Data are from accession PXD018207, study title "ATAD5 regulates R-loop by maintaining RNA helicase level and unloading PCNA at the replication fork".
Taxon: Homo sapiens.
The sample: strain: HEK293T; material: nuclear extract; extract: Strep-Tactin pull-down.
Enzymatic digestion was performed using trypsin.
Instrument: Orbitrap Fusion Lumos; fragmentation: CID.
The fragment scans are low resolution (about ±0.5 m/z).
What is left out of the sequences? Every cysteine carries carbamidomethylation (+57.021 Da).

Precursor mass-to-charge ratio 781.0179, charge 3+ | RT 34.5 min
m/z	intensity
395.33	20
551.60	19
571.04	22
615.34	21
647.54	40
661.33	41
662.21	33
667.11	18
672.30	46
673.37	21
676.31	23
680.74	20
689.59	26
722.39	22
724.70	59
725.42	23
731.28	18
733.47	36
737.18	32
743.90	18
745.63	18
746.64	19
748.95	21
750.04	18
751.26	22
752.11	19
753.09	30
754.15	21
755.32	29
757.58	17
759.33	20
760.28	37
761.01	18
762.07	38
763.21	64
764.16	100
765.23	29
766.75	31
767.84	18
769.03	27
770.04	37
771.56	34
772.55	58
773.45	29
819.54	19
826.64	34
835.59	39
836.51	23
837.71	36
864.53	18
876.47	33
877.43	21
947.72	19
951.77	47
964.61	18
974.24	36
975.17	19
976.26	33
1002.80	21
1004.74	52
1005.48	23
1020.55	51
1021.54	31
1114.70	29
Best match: RLGYGGGYGGYGYGSGFGGYGYR [very strong]
Modified residues: none | Molecular formula: C108H141N29O31 | Monoisotopic mass: 2340.0348 Da | Matched intensity: 29% | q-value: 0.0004 | From protein: Keratin-associated protein 19-5 (KRTAP19-5, Q3LI72) | Protein positions: 34-56 | Protein's organism: Homo sapiens | Precursor neutral mass: 2340.032 Da
Annotation: 395.33 is y3 | 551.60 is b11++ | 615.34 is y5 | 661.33 is b7 or b13++ | 672.30 is y6 | 673.37 is y6 M+1 | 731.28 is y14++ | 733.47 is b15++ | 753.09 is b16-H2O++ | 759.33 is y15++ | 762.07 is b16++ | 819.54 is y7 | 835.59 is b17++ | 876.47 is y8 | 877.43 is y8 M+1 | 974.24 is b20++ | 1002.80 is b21++ | 1020.55 is y10 | 1021.54 is y10 M+1